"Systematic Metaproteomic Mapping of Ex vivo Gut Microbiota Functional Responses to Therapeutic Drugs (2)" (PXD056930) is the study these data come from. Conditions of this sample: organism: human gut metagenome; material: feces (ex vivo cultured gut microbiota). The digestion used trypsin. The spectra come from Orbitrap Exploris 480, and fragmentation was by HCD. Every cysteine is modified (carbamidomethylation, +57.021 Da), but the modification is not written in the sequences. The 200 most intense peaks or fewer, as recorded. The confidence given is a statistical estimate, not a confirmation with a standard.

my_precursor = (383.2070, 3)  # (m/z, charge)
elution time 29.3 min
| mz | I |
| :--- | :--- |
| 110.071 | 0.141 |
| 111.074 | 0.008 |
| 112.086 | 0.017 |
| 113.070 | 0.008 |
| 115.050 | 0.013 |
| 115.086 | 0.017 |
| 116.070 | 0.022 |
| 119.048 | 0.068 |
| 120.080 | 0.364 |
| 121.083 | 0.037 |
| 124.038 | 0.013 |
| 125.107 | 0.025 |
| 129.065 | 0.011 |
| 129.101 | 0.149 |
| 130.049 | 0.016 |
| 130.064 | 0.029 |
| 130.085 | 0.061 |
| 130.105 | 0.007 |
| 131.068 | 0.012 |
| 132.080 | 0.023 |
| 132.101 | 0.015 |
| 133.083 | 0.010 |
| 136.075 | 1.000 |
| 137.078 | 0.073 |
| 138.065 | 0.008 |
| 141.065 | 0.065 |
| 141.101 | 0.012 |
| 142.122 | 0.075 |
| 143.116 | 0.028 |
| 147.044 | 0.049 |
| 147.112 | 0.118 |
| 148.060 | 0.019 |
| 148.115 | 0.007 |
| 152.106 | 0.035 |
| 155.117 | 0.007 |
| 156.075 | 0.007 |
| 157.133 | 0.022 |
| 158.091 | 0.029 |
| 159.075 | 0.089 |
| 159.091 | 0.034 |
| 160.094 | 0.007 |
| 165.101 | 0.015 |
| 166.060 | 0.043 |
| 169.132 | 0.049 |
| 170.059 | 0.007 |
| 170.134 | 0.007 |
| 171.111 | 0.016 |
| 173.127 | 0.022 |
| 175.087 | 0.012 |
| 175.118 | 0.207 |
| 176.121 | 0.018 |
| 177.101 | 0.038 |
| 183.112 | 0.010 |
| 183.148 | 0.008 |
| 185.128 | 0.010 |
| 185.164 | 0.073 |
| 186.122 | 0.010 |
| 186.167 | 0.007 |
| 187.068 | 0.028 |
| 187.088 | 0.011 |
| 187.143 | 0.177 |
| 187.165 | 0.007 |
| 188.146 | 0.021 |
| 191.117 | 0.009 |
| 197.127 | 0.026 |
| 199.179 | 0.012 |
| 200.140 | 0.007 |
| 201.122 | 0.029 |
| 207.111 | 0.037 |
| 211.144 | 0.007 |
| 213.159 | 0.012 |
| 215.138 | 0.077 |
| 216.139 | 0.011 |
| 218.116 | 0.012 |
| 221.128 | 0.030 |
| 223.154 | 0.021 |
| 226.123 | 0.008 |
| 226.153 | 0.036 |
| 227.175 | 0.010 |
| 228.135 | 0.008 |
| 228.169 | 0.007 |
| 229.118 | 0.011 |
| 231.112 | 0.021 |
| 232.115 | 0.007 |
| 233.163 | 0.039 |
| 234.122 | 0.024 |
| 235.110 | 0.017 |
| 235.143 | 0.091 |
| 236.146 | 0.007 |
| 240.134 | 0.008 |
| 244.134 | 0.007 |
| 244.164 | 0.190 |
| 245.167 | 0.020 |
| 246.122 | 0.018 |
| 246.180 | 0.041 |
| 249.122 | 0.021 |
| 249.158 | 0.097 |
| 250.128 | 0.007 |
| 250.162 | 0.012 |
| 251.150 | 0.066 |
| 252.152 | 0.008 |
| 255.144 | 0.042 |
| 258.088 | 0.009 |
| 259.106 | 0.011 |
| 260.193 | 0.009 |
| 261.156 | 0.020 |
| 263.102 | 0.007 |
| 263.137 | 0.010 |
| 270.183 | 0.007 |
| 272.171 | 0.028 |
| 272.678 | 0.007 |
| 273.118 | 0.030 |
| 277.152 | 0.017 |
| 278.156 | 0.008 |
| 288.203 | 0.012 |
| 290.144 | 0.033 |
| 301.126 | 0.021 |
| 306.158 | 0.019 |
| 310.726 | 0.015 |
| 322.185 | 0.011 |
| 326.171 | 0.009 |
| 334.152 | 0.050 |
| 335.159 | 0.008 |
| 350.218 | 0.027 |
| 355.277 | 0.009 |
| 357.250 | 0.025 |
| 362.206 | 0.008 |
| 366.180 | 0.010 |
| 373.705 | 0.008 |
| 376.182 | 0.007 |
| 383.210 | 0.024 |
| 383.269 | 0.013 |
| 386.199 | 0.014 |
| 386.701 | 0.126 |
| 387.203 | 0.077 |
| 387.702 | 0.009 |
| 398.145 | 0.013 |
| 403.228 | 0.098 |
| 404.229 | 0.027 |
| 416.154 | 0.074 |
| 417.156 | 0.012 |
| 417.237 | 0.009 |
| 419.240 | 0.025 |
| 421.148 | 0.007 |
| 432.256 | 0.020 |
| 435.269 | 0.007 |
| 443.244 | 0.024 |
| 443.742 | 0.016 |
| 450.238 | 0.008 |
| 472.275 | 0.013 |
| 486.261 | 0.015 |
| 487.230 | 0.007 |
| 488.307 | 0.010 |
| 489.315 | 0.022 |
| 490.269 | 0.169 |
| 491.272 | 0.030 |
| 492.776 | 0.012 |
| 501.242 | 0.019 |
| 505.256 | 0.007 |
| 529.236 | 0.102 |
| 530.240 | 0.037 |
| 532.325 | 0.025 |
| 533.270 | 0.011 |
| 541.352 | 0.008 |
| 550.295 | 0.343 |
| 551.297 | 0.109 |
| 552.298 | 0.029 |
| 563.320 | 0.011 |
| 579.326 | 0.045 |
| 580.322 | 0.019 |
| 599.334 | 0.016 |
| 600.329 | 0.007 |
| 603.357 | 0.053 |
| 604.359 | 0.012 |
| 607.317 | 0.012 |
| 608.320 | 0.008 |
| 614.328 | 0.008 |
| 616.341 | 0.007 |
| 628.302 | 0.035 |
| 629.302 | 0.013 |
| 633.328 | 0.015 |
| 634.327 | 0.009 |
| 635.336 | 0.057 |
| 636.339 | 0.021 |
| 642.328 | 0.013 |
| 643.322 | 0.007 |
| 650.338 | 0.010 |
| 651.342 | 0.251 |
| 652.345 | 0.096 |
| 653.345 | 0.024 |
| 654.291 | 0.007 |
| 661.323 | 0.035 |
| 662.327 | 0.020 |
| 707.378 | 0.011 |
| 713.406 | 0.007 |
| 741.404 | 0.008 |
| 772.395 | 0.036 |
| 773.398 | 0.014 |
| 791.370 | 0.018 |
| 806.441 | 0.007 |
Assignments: y1 at 147.11; y2 at 244.16; y3 at 357.25; y4 at 472.28; y5 at 635.34; y6 at 772.40; y6 2+ at 386.70; y7 2+ at 443.24; y8 2+ at 492.78; b2 at 263.14; b6 at 791.37; y1-H2O at 129.10; y1-NH3 at 130.09; y2-H2O at 226.15; a2 at 235.14; p 3+ at 383.21; DIP internal at 326.17; VIH internal at 350.22; HYD internal at 416.15; IHYD internal at 529.24; immonium H at 110.07; immonium Y at 136.08; immonium H M+1 at 111.07; immonium Y M+1 at 137.08; y1 M+1 at 148.12; a2 M+1 at 236.15; y2 M+1 at 245.17; y6 2+ M+1 at 387.20; y6 2+ M+2 at 387.70; HYD internal M+1 at 417.16; y7 2+ M+1 at 443.74; IHYD internal M+1 at 530.24; y5 M+1 at 636.34; y6 M+1 at 773.40
First choice: YVIHYDIPK 90%
Elemental formula: C56H82N12O14; Theoretical neutral mass: 1146.6073 Da; Mass error: -7.1 ppm; Cleavages seen: 8 of 8; Precursor neutral mass: 1146.599 Da; Order not fixed by the main ion series: none